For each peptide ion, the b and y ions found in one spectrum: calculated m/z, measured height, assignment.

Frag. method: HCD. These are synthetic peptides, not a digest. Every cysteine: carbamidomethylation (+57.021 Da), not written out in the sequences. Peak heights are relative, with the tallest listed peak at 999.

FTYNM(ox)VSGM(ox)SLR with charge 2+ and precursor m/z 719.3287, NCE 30
pk 175.1190 193 "y1"
pk 249.1234 223 "b2"
pk 288.2030 37 "y2"
pk 375.2350 111 "y3"
pk 456.7175 28 "y8(2+)"
pk 513.7390 91 "y9(2+)"
pk 526.2296 70 "b4"
pk 579.2919 301 "y5"
pk 595.2706 213 "y10(2+)"
pk 645.7945 60 "y11(2+)"
pk 666.3239 999 "y6"
pk 673.2650 78 "b5"
pk 765.3923 559 "y7"
pk 912.4277 337 "y8"
pk 1026.4707 315 "y9"
pk 1189.5341 190 "y10"

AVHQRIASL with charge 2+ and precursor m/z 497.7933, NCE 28
pk 110.0706 81 "immonium H"
pk 132.1019 28 "y1"
pk 171.1128 47 "b2"
pk 219.1339 69 "y2"
pk 296.6693 36 "b5(2+)"
pk 308.1717 110 "b3"
pk 353.2114 64 "b6(2+)"
pk 388.7299 171 "b7(2+)"
pk 412.7405 999 "y7(2+)"
pk 432.2459 130 "b8(2+)"
pk 436.2303 20 "b4"
pk 462.2747 75 "y8(2+)"
pk 559.3562 67 "y5"
pk 592.3314 29 "b5"
pk 687.4148 291 "y6"
pk 705.4155 33 "b6"
pk 776.4526 63 "b7"
pk 824.4737 242 "y7"
pk 863.4846 18 "b8"

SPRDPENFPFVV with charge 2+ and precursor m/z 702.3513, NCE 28
pk 118.0863 15 "y1"
pk 217.1547 155 "y2"
pk 341.1932 21 "b3"
pk 398.6828 34 "b7(2+)"
pk 456.2201 50 "b4"
pk 461.2758 274 "y4"
pk 472.2170 184 "b8(2+)"
pk 520.7434 414 "b9(2+)"
pk 594.2776 328 "b10(2+)"
pk 608.3442 42 "y5"
pk 643.8118 139 "b11(2+)"
pk 682.3155 72 "b6"
pk 796.3584 213 "b7"
pk 943.4268 999 "b8"
pk 948.4825 8 "y8"
pk 1040.4796 30 "b9"
pk 1187.5480 485 "b10"
pk 1286.6165 29 "b11"